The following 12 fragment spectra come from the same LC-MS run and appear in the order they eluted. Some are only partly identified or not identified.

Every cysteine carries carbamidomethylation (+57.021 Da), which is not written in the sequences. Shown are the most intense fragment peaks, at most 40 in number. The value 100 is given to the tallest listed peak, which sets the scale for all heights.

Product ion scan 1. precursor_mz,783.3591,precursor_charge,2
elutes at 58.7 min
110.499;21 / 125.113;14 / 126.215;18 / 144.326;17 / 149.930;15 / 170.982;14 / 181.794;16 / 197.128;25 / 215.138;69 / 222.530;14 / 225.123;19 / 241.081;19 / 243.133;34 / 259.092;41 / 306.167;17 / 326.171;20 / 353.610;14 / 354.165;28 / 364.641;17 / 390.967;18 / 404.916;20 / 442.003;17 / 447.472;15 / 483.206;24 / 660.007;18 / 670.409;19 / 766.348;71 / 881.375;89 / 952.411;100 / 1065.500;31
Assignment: ELEELADSGQSMTR
Assignment confidence: fairly high, 90%
Could also be: none
Modifications: none; Residues whose order the peaks leave open: E1-L2, S8-R14
Fragment annotation:
766.348 y7
881.375 y8
952.411 y9
1065.500 y10
243.133 b2
225.123 b2-H2O
354.165 b3-H2O
483.206 b4-H2O
215.138 a2
241.081 internal-EE-H2O
259.092 internal-EE

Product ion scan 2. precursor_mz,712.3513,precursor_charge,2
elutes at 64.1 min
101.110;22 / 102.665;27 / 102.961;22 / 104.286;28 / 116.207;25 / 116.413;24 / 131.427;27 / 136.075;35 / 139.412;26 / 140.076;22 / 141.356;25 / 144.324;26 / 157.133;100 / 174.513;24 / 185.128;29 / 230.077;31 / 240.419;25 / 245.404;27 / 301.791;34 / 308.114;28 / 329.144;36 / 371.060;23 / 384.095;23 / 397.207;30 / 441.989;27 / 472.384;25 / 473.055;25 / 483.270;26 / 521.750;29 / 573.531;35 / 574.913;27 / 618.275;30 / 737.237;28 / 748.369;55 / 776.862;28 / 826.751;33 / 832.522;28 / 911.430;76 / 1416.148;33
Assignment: ALNDVYLEETEK
Assignment confidence: fairly high, 90%
Could also be: none
Modifications: none; Residues whose order the peaks leave open: A1-L2, N3-V5, L7-K12
Fragment annotation:
748.369 y6
911.430 y7
185.128 b2
157.133 a2
329.144 internal-NDV
136.075 immonium Y

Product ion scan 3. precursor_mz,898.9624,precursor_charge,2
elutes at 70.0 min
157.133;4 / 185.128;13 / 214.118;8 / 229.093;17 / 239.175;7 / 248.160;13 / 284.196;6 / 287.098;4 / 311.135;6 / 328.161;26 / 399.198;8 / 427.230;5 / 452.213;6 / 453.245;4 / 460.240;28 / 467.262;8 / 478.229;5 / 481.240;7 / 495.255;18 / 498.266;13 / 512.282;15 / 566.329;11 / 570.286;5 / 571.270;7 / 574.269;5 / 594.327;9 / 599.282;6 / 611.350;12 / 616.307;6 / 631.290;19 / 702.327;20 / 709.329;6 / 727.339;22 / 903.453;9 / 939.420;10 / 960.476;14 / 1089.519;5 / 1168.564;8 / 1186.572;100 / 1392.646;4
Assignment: IAVNNVPEGPAFQPDTK
Assignment confidence: high, 99%
Could also be: none
Modifications: none; Residues whose order the peaks leave open: I1-A2, P10-Q13, P14-D15, T16-K17
Fragment annotation:
248.160 y2
460.240 y4
903.453 y8
960.476 y9
1089.519 y10
1186.572 y11
185.128 b2
284.196 b3
512.282 b5
611.350 b6
570.286 y5-H2O
571.270 y5-NH3
1168.564 y11-H2O
495.255 b5-NH3
594.327 b6-NH3
157.133 a2
214.118 internal-VN
229.093 internal-NN
328.161 internal-VNN
399.198 internal-AVNN
427.230 internal-VNNV
452.213 internal-PEGPA
599.282 internal-PEGPAF

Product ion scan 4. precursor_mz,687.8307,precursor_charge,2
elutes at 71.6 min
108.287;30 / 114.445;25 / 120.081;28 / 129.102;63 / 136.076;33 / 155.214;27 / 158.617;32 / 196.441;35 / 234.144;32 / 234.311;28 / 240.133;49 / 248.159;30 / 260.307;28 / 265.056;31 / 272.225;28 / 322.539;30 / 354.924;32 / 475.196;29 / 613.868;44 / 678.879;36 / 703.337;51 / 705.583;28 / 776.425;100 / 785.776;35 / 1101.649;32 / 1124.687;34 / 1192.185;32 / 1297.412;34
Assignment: [Gln->pyro-Glu]-QKEDDPFANLSK
Assignment confidence: fairly high, 90%
Could also be: none
Modifications: cyclisation to pyroglutamate on the N-terminus; Residues whose order the peaks leave open: Q1-K2, E3-D5, P6-L10, S11-K12
Fragment annotation:
234.144 y2
776.425 y7
240.133 b2
129.102 y1-H2O
120.081 immonium F

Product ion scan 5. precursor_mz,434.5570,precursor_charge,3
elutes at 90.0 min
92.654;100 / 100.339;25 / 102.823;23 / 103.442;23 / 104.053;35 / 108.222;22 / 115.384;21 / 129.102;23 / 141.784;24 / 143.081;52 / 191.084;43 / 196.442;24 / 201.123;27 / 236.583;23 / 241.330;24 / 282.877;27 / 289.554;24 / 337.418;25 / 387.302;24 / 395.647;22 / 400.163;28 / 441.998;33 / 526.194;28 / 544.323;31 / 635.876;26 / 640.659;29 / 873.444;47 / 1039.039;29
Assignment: ISMPDVDFHLK
Assignment confidence: fairly high, 90%
Could also be: none
Modifications: none; Residues whose order the peaks leave open: I1-S2, M3-P4, D5-D7, F8-K11
Fragment annotation:
544.323 y4
873.444 y7
201.123 b2
129.102 y1-H2O
104.053 immonium M

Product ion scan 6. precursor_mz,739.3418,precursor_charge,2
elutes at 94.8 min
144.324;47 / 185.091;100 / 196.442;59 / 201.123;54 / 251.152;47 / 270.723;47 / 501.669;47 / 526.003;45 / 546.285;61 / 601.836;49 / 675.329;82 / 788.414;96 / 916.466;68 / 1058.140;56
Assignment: ADLDM[Oxidation]QLEELER
Assignment confidence: fairly high, 90%
Could also be: none
Modifications: oxidation on M5; Residues whose order the peaks leave open: A1-M5, E9-R12
Fragment annotation:
546.285 y4
675.329 y5
788.414 y6
916.466 y7

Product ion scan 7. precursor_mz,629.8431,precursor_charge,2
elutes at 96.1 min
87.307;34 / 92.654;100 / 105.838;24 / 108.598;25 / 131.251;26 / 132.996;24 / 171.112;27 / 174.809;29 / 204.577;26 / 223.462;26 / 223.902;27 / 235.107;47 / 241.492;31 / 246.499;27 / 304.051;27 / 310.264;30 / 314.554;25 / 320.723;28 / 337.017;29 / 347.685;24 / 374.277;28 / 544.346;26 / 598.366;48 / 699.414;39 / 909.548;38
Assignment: DFSPLTPNIVR
Assignment confidence: fairly high, 90%
Could also be: none
Modifications: none; Residues whose order the peaks leave open: D1-S3, P4-L5, P7-R11
Fragment annotation:
598.366 y5
699.414 y6
909.548 y8
235.107 a2

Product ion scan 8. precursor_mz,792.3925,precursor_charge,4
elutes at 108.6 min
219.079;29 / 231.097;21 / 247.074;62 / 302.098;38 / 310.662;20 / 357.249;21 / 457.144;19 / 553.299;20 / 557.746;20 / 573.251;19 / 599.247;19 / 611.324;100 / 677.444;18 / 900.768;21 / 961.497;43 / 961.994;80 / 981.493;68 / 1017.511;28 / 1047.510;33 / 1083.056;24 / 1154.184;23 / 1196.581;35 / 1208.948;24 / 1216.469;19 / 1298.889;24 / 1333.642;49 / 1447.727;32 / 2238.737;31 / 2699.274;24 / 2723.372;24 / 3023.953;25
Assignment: MDADLGGTEILEPLQHIHSQPCIPNQPR
Assignment confidence: low, 60%
Could also be: none
Fragment annotation:
611.324 y5
981.493 y8
1196.581 y10
1333.642 y11
961.497 y16^2+
247.074 b2
1017.511 y17-NH3^2+
219.079 a2
231.097 internal-TE
302.098 internal-DAD
961.994 y16^2+ 13C

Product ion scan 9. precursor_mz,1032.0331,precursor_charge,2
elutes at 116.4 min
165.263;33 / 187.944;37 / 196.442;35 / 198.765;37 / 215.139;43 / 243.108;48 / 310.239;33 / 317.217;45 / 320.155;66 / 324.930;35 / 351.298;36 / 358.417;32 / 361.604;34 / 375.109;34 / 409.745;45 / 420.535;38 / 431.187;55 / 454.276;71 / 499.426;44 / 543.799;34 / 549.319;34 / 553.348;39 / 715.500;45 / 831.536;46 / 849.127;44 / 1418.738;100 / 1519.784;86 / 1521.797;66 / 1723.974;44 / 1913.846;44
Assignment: TSNQLTFQDFTQVVHGLK
Assignment confidence: fairly high, 90%
Could also be: none
Modifications: none; Residues whose order the peaks leave open: T1-Q4, F7-V13, G16-K18
Fragment annotation:
317.217 y3
454.276 y4
553.348 y5
1418.738 y12
1519.784 y13
431.187 b4

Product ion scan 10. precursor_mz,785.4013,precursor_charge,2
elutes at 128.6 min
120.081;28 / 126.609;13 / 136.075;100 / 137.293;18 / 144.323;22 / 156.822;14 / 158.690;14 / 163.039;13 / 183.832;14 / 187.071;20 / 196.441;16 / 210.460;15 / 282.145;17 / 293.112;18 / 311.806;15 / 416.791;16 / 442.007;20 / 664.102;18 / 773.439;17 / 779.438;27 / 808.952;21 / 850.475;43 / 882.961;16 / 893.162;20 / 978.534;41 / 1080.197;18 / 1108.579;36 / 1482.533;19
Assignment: EGLYEQAYQLLSR
Assignment confidence: fairly high, 90%
Could also be: none
Modifications: none; Residues whose order the peaks leave open: E1-G2, L3-E5, Y8-R13
Fragment annotation:
779.438 y6
850.475 y7
978.534 y8
187.071 b2
282.145 b3-H2O
136.075 immonium Y

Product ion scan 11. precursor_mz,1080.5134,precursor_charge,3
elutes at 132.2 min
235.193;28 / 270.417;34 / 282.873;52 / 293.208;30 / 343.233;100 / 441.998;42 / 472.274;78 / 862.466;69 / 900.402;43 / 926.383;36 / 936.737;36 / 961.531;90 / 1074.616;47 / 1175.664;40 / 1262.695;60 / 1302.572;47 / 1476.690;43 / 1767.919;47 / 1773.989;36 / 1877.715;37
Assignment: KPNSDEGTASSEVNATEEMSTLVNYIEPVK
Assignment confidence: fairly high, 90%
Could also be: none
Modifications: none; Residues whose order the peaks leave open: K1-A9, S10-V13, N14-M19, N24-I26, P28-K30
Fragment annotation:
343.233 y3
472.274 y4
862.466 y7
961.531 y8
1074.616 y9
1175.664 y10
1262.695 y11
900.402 b9
1302.572 b13

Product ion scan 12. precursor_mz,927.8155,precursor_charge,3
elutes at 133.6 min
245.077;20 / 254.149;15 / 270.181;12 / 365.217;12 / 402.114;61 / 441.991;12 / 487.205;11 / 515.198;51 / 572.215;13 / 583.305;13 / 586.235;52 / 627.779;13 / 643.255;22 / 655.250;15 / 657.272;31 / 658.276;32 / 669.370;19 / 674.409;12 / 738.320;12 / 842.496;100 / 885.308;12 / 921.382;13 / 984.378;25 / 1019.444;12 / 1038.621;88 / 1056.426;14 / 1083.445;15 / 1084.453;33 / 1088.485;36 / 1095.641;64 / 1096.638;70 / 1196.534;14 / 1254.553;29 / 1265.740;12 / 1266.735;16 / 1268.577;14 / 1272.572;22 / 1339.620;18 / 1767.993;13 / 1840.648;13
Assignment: VVAYHVSGCDPSIMGIGPVPAITEALK
Assignment confidence: fairly high, 90%
Could also be: none
Modifications: only the fixed ones; Residues whose order the peaks leave open: V1-A3, Y4-V6, S7-D10, P11-S12, I13-M14, G15-I16, P18-V19, P20-A21, I22-K27
Fragment annotation:
674.409 y6
842.496 y8
1038.621 y10
1095.641 y11
1265.740 y13
270.181 b3
669.370 b6
1088.485 b10
1272.572 b12
1254.553 b12-H2O
627.779 b12-H2O^2+
254.149 internal-GPV
365.217 internal-PVPA
583.305 internal-PAITEA
1096.638 y11 13C
1266.735 y13 13C

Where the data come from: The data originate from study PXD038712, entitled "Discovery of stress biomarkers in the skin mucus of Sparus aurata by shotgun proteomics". Origin (species): Sparus aurata. The proteins underwent trypsin digestion. Recorded on Q Exactive.